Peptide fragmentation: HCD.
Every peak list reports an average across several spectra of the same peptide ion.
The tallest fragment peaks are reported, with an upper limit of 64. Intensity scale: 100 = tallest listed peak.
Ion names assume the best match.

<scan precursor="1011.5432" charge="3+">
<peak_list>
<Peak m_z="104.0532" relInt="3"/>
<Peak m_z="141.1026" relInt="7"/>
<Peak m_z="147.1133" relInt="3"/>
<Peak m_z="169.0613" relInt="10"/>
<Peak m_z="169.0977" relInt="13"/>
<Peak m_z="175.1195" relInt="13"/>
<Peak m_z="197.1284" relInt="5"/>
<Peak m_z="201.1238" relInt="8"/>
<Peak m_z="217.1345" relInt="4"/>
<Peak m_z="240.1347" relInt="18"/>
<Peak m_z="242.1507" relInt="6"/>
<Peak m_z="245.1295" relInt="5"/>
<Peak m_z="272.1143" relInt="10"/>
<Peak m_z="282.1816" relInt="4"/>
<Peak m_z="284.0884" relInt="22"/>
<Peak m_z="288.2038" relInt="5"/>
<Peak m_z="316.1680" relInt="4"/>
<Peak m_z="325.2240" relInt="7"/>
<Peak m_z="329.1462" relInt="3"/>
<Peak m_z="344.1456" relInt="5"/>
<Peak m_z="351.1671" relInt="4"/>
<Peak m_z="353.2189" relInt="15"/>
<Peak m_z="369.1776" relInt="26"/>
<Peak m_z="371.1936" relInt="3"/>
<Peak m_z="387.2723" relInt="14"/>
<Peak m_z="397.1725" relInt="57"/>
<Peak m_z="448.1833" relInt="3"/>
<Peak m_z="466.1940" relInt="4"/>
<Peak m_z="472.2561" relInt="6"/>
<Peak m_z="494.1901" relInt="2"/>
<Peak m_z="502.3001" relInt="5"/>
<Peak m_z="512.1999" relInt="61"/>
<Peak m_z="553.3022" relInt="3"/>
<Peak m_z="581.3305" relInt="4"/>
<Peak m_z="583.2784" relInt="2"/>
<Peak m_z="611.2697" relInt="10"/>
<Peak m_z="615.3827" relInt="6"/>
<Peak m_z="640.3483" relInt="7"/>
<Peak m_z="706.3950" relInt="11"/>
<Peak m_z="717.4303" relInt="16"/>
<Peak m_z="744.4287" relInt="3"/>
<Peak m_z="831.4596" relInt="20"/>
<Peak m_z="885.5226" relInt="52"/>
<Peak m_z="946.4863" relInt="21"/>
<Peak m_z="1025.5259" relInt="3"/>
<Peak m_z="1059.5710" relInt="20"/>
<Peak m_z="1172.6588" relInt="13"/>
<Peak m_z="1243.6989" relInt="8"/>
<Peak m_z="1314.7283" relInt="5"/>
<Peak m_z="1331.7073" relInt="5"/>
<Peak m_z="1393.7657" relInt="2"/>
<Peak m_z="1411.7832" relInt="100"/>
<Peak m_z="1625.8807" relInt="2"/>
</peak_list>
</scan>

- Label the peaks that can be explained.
  - y(1), 175.1195
- int. PAA, 240.1347
- y(2), 288.2038
- int. DID, 344.1456
- int. PAAL, 353.2189
- int. AIEG, 371.1936
- y(3), 387.2723
- y(4), 502.3001
- int. PAALID, 581.3305
- y(5), 615.3827
- y(13)²⁺, 706.3950
- y(6), 744.4287
- y(7), 831.4596
- y(8), 946.4863
- y(9), 1059.5710
- y(10), 1172.6588
- y(11), 1243.6989
- y(12), 1314.7283
- y(13)-H2O, 1393.7657
- y(13), 1411.7832
- y(15), 1625.8807

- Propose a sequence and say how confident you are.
  SQAIEGLVK(cr)ANDIDVPAALIDSEIDVLR, firm

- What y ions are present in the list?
  y1, y2, y3, y4, y5, y6, y7, y8, y9, y10, y11, y12, y13 and y15.